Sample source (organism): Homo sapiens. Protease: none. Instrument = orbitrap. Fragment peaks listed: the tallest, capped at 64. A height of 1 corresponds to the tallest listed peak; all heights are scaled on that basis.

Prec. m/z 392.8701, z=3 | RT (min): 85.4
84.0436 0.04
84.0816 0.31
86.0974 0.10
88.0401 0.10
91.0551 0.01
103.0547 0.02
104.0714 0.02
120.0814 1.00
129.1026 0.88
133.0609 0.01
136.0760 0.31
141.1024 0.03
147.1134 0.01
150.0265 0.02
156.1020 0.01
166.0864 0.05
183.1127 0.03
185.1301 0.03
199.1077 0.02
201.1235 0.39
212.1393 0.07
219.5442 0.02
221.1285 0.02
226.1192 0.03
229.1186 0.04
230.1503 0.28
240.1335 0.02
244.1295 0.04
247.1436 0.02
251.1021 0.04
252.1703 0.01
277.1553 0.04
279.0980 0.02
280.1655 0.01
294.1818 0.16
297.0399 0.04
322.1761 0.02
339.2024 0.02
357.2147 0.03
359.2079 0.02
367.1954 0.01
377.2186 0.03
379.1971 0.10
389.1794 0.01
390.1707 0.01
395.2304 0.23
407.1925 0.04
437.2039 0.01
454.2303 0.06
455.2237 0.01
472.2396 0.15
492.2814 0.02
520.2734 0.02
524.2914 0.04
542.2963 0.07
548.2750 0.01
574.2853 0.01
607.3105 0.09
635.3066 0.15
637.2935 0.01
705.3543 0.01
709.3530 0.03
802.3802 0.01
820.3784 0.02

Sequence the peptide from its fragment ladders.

The precursor is at m/z 392.8701, its charge is 3+, and its neutral mass is 1175.588 Da.

y ions, from the C-terminus, starting at water plus a proton (19.018):
y1 166.0864: +147.0686 = F
y2 294.1818: +128.0954 = K
y3 395.2304: +101.0486 = T
y4 542.2963: +147.0659 = F
y5 705.3543: +163.0580 = Y
y6 820.3784: +115.0241 = D
Last y ion to whole peptide (MH+): 356.22 = an unresolved gap

b series, read from the N-terminus, beginning at a proton (1.007):
b2 229.1186: +228.1113 = maybe D + L/I, or E + V, or M + P; order not shown
b3 357.2147: +128.0961 = K
b4 472.2396: +115.0249 = D
b5 635.3066: +163.0670 = Y

So far the sequence reads [gap 228.1113]KDYFTKF, with masses in place of the unread parts.

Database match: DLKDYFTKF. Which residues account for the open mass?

DL weighs 228.111, for the gap of 228.1113.
Peptide mass: 1175.586 Da (calculated).

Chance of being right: 0.99
Labelled peaks:
166.0864	y_1
294.1818	y_2
395.2304	y_3
542.2963	y_4
705.3543	y_5
820.3784	y_6
229.1186	b_2
357.2147	b_3
472.2396	b_4
635.3066	b_5
277.1553	y_2-NH3
377.2186	y_3-H2O
524.2914	y_4-H2O
802.3802	y_6-H2O
339.2024	b_3-H2O
454.2303	b_4-H2O
88.0401	a_1
201.1235	a_2
607.3105	a_5
212.1393	internal TK-H2O
230.1503	internal TK
244.1295	internal KD
251.1021	internal DY-CO
279.0980	internal DY
407.1925	internal KDY
520.2734	internal LKDY
84.0816	K-NH3 immonium
86.0974	L/I immonium
120.0814	F immonium
136.0760	Y immonium